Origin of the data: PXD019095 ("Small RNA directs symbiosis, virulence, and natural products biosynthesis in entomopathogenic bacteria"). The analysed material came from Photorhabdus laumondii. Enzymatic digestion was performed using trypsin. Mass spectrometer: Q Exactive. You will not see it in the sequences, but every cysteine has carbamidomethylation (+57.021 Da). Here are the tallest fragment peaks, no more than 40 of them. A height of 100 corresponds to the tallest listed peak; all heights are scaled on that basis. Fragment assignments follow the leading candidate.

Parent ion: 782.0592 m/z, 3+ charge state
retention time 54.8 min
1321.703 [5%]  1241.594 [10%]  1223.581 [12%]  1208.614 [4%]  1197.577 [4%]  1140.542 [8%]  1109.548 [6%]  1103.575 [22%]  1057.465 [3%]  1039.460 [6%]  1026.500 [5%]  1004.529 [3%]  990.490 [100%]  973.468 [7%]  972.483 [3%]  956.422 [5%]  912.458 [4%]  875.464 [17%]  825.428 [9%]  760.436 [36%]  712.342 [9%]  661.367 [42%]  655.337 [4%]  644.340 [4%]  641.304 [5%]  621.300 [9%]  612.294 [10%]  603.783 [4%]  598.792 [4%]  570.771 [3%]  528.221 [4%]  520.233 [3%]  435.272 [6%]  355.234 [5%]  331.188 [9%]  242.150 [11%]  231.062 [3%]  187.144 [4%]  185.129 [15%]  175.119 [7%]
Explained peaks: 175.12 = y1 | 185.13 = b2 | 231.06 = int. N(deam)D | 331.19 = y5(2+) | 435.27 = y3 | 528.22 = int. ENFH | 570.77 = b10(2+) | 612.29 = b11-H2O(2+) | 621.30 = b11(2+) | 644.34 = y5-NH3 | 661.37 = y5 | 712.34 = b6 | 760.44 = y6 | 825.43 = b7 | 875.46 = y7 | 912.46 = b8 | 972.48 = y8-H2O | 973.47 = y8-NH3 | 990.49 = y8 | 1026.50 = b9 | 1103.58 = y9 | 1140.54 = b10 | 1223.58 = b11-H2O | 1241.59 = b11
Call: AIENFHISNNTIN(deam)DVPEFIR
Est. probability: 0.99
Mods: deamidation on N13; Intensity explained: 83%; Backbone bonds with an ion: 13 of 19; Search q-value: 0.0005; Observed mass: 2343.156 Da